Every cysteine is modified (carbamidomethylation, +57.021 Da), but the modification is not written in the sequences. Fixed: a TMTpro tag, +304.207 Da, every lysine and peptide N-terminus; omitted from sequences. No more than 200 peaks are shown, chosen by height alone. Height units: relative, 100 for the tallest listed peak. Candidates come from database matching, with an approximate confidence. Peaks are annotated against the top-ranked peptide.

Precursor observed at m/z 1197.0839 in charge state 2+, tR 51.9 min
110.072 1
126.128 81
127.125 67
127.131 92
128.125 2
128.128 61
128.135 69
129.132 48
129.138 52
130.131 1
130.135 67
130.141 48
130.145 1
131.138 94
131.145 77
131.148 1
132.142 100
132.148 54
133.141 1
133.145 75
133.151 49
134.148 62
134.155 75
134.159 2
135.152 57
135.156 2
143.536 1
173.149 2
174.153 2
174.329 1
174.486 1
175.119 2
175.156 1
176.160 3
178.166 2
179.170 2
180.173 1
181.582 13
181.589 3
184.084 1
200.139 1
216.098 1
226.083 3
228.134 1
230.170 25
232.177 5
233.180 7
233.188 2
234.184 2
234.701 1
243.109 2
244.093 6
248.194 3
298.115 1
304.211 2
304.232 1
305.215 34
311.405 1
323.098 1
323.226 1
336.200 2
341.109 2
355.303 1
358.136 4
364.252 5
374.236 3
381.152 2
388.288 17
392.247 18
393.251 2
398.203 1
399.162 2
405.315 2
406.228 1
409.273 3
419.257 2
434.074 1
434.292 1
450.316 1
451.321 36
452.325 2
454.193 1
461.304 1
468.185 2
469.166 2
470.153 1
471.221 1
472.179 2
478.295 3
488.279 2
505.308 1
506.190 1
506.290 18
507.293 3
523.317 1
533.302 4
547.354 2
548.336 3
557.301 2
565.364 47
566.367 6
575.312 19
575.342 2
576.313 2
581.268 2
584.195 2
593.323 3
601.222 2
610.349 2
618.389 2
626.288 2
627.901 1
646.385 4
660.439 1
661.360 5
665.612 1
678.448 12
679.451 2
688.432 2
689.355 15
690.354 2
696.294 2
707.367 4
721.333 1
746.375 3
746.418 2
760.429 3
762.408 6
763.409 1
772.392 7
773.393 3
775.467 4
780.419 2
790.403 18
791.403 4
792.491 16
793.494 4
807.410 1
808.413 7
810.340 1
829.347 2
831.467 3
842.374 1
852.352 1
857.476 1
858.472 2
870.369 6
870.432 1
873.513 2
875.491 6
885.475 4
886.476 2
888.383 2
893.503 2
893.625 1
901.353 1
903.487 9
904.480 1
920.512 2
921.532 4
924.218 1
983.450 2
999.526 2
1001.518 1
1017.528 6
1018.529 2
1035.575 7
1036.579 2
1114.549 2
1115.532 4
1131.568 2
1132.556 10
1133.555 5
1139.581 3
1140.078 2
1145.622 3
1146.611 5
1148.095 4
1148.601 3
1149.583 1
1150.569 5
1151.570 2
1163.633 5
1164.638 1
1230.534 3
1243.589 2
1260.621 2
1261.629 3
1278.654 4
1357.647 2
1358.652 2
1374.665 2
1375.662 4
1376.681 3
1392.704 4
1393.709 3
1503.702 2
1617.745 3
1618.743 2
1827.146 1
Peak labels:
reporter 132.142
reporter 131.138
reporter 127.131
reporter 126.128
reporter 131.145
reporter 133.145
reporter 134.155
reporter 128.135
reporter 127.125
reporter 130.135
reporter 134.148
reporter 128.128
reporter 135.152
reporter 132.148
reporter 129.138
reporter 133.151
reporter 130.141
reporter 129.132
y2 565.364
y1 451.321
tag ion 305.215
b3-H2O 575.312
b1 392.247
b5-H3PO4 790.403
b2 506.290
y4 792.491
b4-H2O 689.355
y3 678.448
b8-H3PO4 1132.556
b6-H3PO4 903.487
y6 1035.575
b7-H3PO4 1017.528
b5-H2O 870.369
y2 iso1 566.367
DQ internal 244.093
y7 1163.633
a1 364.252
y7-NH3 1146.611
b8-H3PO4 iso1 1133.555
b5-H3PO4 iso1 791.403
b4 707.367
NDQ internal 358.136
y5 921.532
y8 1278.654
y9 1392.704
y4 iso1 793.494
y4-NH3 775.467
p-H3PO4 2+ 1148.095
y7-H2O 1145.622
b3 593.323
y9 iso1 1393.709
b8 1230.534
b12-H3PO4 1617.745
a2 478.295
y8-NH3 1261.629
y2-NH3 548.336
p-H3PO4 2+ iso1 1148.601
b2 iso1 507.293
b3-H2O iso1 576.313
b12-H3PO4 iso1 1618.743
y1 iso1 452.325
b7-H3PO4 iso1 1018.529
b5 888.383
reporter 128.125
reporter 134.159
b2-H2O 488.279
b11-H3PO4 1503.702
b9-H3PO4 1260.621
y6 iso1 1036.579
b6-H2O 983.450
reporter 135.156
y3 iso1 679.451
NDQN internal 472.179
b10-H3PO4 1374.665
b4-H2O iso1 690.354
b1 iso1 393.251
QN internal 243.109
y2-H2O 547.354
y7 iso1 1164.638
y1-NH3 434.292
DQ-CO internal 216.098
reporter 133.141
y3-H2O 660.439
INDQ internal 471.221
reporter 130.131
reporter 130.145
reporter 131.148
IN-CO internal 200.139
IN internal 228.134
Leading candidate: SNSNT[Phospho]INDQNENINK
Probability correct: 60%
Alternative assignments: SNS[Phospho]NTINDQNENINK, probability 40%
Species: Plasmodium falciparum
Precursor neutral mass: 2392.153 Da

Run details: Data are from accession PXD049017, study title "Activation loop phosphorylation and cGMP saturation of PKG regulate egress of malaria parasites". The material is from Plasmodium falciparum 3D7. The sample: strain: 3D7; material: schizonts; treatment: compound 2 for 2 h then washout for 15 min; extract: phosphopeptides (SMOAC TiO2 and Fe-NTA), high pH reversed-phase fraction; tmt mix: PKG-GFP control, pkg T695A and pkg T695E lines (rapamycin treated), 3 biological x 2 technical replicates; fraction: 4. Digested with trypsin. Mass spectrometer Orbitrap Eclipse, fragmentation HCD.